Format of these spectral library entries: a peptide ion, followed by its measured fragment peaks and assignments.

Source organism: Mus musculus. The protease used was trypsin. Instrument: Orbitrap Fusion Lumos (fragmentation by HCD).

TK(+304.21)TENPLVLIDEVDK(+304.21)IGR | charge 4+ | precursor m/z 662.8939
102.055 (5) = Imm-E; 104.053 (6); 136.076 (5); 158.092 (9) = y1-NH3; 158.964 (7);
175.119 (81) = y1; 178.259 (35); 183.149 (16) = int PL-CO; 185.165 (4) = int LV-CO; 194.648 (7);
210.025 (4); 211.144 (15) = int PL; 213.086 (7); 213.159 (5) = int LV; 230.170 (14);
258.124 (9); 273.120 (4); 284.124 (13); 290.146 (100); 305.216 (18) = whole tag;
309.201 (9) = b3-H2O 2+; 310.213 (11) = int PLV; 325.187 (7) = int NPL; 345.141 (8) = int TEN; 388.147 (8);
388.289 (24); 389.149 (11); 389.267 (10) = y4 2+; 405.173 (5); 407.230 (4);
408.231 (4); 439.750 (4) = b5 2+; 440.212 (4); 451.320 (26); 461.304 (11);
496.310 (4) = y6 2+; 522.358 (6); 534.356 (33) = b2; 560.836 (12) = y7 2+; 562.351 (4);
618.347 (12) = y8 2+; 621.269 (4); 628.256 (9); 635.404 (9) = b3; 645.284 (5);
645.389 (9); 646.264 (17); 674.891 (29) = y9 2+; 702.412 (4); 731.433 (52) = y10 2+;
736.451 (4) = a4; 764.447 (12) = b4; 777.523 (6) = y4; 780.968 (43) = y11 2+; 837.508 (9) = y12 2+;
861.464 (7) = b5-NH3; 878.490 (16) = b5; 882.532 (6); 886.038 (20) = y13 2+; 1235.696 (10) = y8;
1305.735 (4); 1306.736 (5); 1320.017 (4); 1404.790 (6)
Estimated probability: 99%

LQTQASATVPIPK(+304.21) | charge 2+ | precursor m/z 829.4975
101.071 (1) = Imm-Q; 106.657 (1); 110.071 (1); 121.810 (1); 144.935 (1);
175.119 (4); 178.054 (2); 178.261 (19); 180.808 (1); 196.758 (1);
211.144 (3) = int PI; 212.103 (3) = int QT-H2O; 221.778 (1); 230.114 (8) = int QT; 230.171 (4);
232.697 (2); 242.150 (4) = b2; 250.573 (2); 253.745 (2); 254.150 (2);
301.151 (5) = int TQA; 305.215 (4) = whole tag; 313.152 (2); 319.209 (2); 322.188 (2);
323.225 (2); 331.277 (1); 336.194 (3); 341.144 (2); 341.183 (2);
343.198 (2) = b3; 349.036 (1); 358.173 (2) = int QTQ; 360.225 (3); 388.183 (2) = int TQAS;
388.287 (4); 396.225 (2); 400.716 (6); 412.186 (2); 412.218 (2);
424.179 (2); 451.320 (5) = y1; 475.320 (2); 507.258 (2); 532.255 (2);
542.294 (3) = b5; 543.323 (2); 546.248 (2); 547.302 (2); 547.370 (7);
548.374 (100) = y2; 561.071 (2); 610.772 (3); 661.459 (3) = y3; 758.511 (36) = y4;
798.408 (3); 800.429 (2); 857.579 (4) = y5; 1024.926 (2); 1360.948 (2);
1497.702 (4); 1500.714 (2); 1501.724 (3); 1502.717 (4)
Estimated probability: 99%

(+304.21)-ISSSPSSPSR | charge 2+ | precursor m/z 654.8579
112.087 (1) = Imm-R-NH3; 157.097 (2); 175.119 (10) = y1; 178.053 (4); 178.255 (3);
178.265 (5); 185.092 (3); 202.118 (2); 203.102 (2); 210.025 (4);
230.170 (9); 231.097 (1); 245.124 (2) = y2-NH3; 299.171 (2); 305.214 (7) = whole tag;
321.209 (4); 324.166 (1); 342.177 (12) = y3-NH3; 359.204 (6) = y3; 388.288 (2);
390.303 (8) = a1; 418.298 (14) = b1; 429.209 (3) = y4-NH3; 446.237 (3) = y4; 481.310 (1);
505.331 (3) = b2; 574.351 (1) = b3-H2O; 592.363 (4) = b3; 613.294 (4) = y6-NH3; 621.823 (4);
622.826 (17); 630.321 (8) = y6; 639.853 (7); 645.853 (7) = precursor-H2O 2+; 647.310 (1);
661.384 (4) = b4-H2O; 668.392 (2); 679.395 (11) = b4; 700.330 (2) = y7-NH3; 717.352 (4) = y7;
804.385 (5) = y8; 835.482 (2) = a6; 863.477 (3) = b6; 891.417 (25) = y9; 922.514 (2) = a7;
932.501 (6) = b7-H2O; 950.511 (7) = b7; 1004.506 (4); 1061.523 (2); 1077.535 (1);
1079.544 (11); 1086.519 (3); 1087.516 (5); 1088.523 (7); 1121.570 (4);
1131.552 (2); 1133.572 (7); 1134.566 (14); 1148.573 (12); 1149.573 (17);
1151.583 (100); 1178.571 (2); 1179.583 (5); 1180.581 (6)
Estimated probability: 99%

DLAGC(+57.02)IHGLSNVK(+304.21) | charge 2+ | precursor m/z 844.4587
110.071 (51) = Imm-H; 146.093 (8); 149.149 (7); 178.264 (19); 195.088 (24) = int HG;
201.124 (31) = a2; 218.060 (11) = int GC(+57.02); 223.155 (7) = int IH-CO; 229.118 (41) = b2; 230.170 (22);
234.123 (6); 251.151 (11) = int IH; 270.145 (9); 289.097 (25) = int AGC(+57.02); 290.161 (11);
300.156 (33) = b3; 305.215 (16) = whole tag; 308.172 (18) = int IHG; 311.171 (7); 357.177 (26) = b4;
374.204 (24); 388.287 (9); 404.123 (8); 426.199 (30); 451.320 (100) = y1;
468.203 (8) = int GC(+57.02)IH; 489.211 (11) = a5; 509.248 (7); 517.208 (36) = b5; 529.818 (31) = y7 2+;
530.320 (36) = y7 2+ iso1; 539.283 (9); 550.389 (28) = y2; 602.298 (6); 608.314 (15);
664.432 (25) = y3; 695.391 (10); 730.907 (12); 739.357 (17) = a7; 751.464 (59) = y4;
767.353 (26) = b7; 787.452 (7); 796.378 (8) = a8; 797.382 (9); 824.373 (29) = b8;
864.549 (18) = y5; 865.552 (20); 899.492 (7); 901.508 (11); 909.461 (8) = a9;
910.463 (14); 921.570 (66) = y6; 937.457 (14) = b9; 938.462 (22); 1007.485 (8);
1025.490 (9); 1058.629 (27) = y7; 1059.632 (39); 1138.534 (7) = b11; 1139.540 (16);
1238.600 (14); 1513.769 (8); 1528.779 (18); 1530.797 (12)
Estimated probability: 99%

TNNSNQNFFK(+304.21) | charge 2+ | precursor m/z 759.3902
120.081 (6) = Imm-F; 167.055 (14); 175.119 (7); 178.264 (23); 184.072 (5) = int NS-H2O;
196.108 (6); 199.072 (7) = b2-NH3; 202.082 (10) = int NS; 210.026 (5); 216.098 (35) = b2;
226.082 (8); 230.170 (29); 239.095 (10); 243.109 (9) = int NQ; 299.061 (30);
305.214 (23) = whole tag; 312.131 (6) = b3-H2O; 313.114 (13) = b3-NH3; 316.126 (6) = int NNS; 323.225 (5);
330.142 (7) = b3; 344.978 (6); 348.257 (9); 356.070 (6); 359.029 (19);
376.288 (7); 382.135 (6); 388.289 (18); 416.037 (7); 417.173 (7) = b4;
436.254 (10); 444.177 (9); 451.320 (100) = y1; 451.356 (5); 452.143 (11);
461.305 (5); 471.292 (5); 496.178 (10); 497.163 (6); 514.191 (5) = b5-NH3;
519.293 (6); 537.306 (7); 561.785 (18); 598.388 (96) = y2; 619.286 (8);
620.805 (10); 625.219 (5); 666.347 (25); 683.372 (5); 724.282 (7);
726.413 (6); 731.425 (11); 745.458 (49) = y3; 792.440 (10); 794.404 (42);
821.434 (9); 842.475 (13) = y4-NH3; 859.501 (44) = y4; 933.412 (7); 970.535 (14) = y5-NH3;
987.567 (8) = y5; 1060.598 (7); 1101.602 (8) = y6; 1143.547 (6)
Estimated probability: 99%